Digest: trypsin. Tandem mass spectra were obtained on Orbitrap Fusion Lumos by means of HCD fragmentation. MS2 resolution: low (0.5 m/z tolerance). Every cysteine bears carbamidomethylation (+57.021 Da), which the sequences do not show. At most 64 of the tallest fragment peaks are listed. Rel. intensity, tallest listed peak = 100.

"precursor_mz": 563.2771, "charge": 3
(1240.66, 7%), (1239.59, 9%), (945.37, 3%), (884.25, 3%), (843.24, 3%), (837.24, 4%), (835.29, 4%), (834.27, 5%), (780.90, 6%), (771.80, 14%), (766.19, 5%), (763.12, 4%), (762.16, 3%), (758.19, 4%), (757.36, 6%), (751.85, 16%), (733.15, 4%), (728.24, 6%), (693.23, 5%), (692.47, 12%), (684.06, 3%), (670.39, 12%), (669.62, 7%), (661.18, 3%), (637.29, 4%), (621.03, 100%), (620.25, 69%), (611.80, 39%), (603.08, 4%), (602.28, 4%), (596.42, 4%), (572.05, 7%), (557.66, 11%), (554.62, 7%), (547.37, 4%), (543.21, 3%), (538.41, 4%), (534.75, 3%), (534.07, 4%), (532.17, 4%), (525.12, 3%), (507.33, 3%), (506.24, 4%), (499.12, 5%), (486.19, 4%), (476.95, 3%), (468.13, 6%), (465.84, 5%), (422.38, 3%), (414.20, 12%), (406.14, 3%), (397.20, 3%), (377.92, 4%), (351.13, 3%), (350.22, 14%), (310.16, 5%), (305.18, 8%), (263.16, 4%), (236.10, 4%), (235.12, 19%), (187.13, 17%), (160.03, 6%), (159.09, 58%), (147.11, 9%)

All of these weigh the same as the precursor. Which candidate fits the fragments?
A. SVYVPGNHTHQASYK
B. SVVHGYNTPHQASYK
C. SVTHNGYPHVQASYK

Select A (SVYVPGNHTHQASYK).

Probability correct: 99%
Peak identities: 620.25: y11++, 159.09: a2, 235.12: y4++, 187.13: b2, 751.85: y13++, 771.80: b14++, 350.22: b3, 414.20: y11+++, 557.66: p-H2O+++, 147.11: y1, 1239.59: y11, 1240.66: y11 isotope, 310.16: y2, 596.42: y5, 486.19: y8++, 397.20: y3, 351.13: b3 isotope, 543.21: y9++